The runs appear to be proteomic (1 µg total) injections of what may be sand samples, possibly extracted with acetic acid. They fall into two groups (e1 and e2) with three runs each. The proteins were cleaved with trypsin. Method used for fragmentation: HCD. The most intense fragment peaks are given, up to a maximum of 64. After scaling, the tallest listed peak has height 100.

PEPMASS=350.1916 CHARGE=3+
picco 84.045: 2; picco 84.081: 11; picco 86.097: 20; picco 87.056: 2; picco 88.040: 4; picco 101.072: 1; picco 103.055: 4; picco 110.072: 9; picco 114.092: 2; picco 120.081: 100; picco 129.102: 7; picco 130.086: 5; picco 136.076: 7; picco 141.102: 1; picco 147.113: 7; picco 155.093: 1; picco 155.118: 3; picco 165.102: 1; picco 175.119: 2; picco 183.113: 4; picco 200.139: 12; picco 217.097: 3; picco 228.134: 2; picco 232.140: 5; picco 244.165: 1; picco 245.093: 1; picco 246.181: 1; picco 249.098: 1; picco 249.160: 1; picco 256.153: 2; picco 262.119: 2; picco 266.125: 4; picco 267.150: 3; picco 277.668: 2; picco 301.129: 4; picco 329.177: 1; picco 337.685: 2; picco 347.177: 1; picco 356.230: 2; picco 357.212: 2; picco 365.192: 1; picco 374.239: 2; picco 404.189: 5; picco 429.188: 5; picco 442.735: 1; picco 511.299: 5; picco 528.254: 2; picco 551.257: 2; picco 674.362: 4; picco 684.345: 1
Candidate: FNIYHQVK (0.99)
Mods: none | Monoisotopic mass: 1047.5502 Da | Precursor error: +2.7 ppm | Explained intensity: 82% | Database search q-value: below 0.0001 | Measured neutral mass: 1047.553 Da
Peak annotations: y1 147.113, y2 246.181, y3 374.239, y4 511.299, y4^2+ 256.153, y5 674.362, y5^2+ 337.685, b2 262.119, y1-H2O 129.102, y1-NH3 130.086, y3-H2O 356.230, y3-NH3 357.212, y7-NH3^2+ 442.735, b2-NH3 245.093, int(NI-CO) 200.139, int(NI) 228.134, int(HQ) 266.125, int(YH) 301.129, int(HQV) 365.192, int(YHQ) 429.188, int(NIYH) 528.254, Q-NH3 immonium 84.045, K-NH3 immonium 84.081, L/I immonium 86.097, N immonium 87.056, Q immonium 101.072, H immonium 110.072, F immonium 120.081, Y immonium 136.076